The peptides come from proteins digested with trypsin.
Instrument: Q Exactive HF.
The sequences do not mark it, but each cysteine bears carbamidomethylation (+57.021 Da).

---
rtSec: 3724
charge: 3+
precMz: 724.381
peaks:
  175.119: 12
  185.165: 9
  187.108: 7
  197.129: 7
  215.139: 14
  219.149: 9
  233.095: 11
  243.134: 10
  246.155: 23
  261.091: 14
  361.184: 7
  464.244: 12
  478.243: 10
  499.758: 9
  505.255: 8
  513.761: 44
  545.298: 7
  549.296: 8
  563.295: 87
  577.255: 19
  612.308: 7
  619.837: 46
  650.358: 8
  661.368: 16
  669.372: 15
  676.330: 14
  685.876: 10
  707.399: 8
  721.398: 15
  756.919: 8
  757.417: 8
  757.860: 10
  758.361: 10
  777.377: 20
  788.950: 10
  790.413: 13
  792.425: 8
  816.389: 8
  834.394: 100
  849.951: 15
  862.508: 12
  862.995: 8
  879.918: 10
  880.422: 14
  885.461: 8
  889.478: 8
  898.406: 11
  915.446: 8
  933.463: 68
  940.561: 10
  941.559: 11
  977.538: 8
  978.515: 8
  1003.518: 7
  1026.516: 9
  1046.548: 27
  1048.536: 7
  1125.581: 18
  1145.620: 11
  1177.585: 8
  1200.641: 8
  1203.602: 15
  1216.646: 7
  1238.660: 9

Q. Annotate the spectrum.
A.
m/z 175.12: y1
m/z 246.16: y2
m/z 361.18: y3
m/z 478.24: b8²⁺
m/z 513.76: b9²⁺
m/z 563.30: b10²⁺
m/z 577.26: y5
m/z 619.84: b11²⁺
m/z 669.37: b12²⁺
m/z 676.33: y6
m/z 777.38: y7
m/z 816.39: y8-H2O
m/z 834.39: y8
m/z 915.45: y9-H2O
m/z 933.46: y9
m/z 1026.52: b9
m/z 1046.55: y10
m/z 1125.58: b10
m/z 1145.62: y11
m/z 1216.65: y12
m/z 1238.66: b11

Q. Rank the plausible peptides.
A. KPGRENCIAVIVGTVTDDAR (prob. 99%)